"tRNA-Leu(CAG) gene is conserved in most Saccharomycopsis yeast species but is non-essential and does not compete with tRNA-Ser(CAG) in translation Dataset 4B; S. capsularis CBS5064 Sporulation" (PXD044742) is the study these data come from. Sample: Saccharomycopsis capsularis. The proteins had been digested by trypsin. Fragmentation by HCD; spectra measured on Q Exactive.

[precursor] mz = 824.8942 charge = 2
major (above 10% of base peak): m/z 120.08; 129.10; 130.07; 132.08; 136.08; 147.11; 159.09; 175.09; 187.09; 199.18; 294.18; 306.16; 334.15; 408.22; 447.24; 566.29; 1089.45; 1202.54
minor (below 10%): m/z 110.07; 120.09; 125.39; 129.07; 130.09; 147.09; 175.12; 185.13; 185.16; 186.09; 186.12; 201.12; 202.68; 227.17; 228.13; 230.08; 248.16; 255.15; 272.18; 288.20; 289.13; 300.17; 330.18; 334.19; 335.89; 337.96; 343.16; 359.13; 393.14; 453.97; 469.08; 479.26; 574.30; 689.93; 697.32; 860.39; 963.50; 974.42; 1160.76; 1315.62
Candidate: FWLIDNYMSANFK (confident)
Modified residues: none
Elemental formula: C79H109N17O20S
Calculated monoisotopic mass: 1647.7755 Da
Error: -1.0 ppm
Matched intensity: 65%
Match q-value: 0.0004
Protein match: Kre5 protein (DASC09_029260, A0AAV5QLT8)
Position in protein: 1324-1336
Observed mass: 1647.774 Da
Order not fixed by the main ion series: F1-W2
Fragment ions:
  147.11 y1
  294.18 y2
  408.22 y3
  479.26 y4
  566.29 y5
  697.32 y6
  860.39 y7
  974.42 y8
  1089.45 y9
  1202.54 y10
  1315.62 y11
  334.15 b2
  447.24 b3
  129.10 y1-H2O
  130.09 y1-NH3
  306.16 a2
  186.09 internal AN
  199.18 internal LI-CO
  227.17 internal LI
  230.08 internal DN
  272.18 internal WL-CO
  300.17 internal WL
  343.16 internal IDN
  393.14 internal DNY
  120.08 immonium F
  136.08 immonium Y
  159.09 immonium W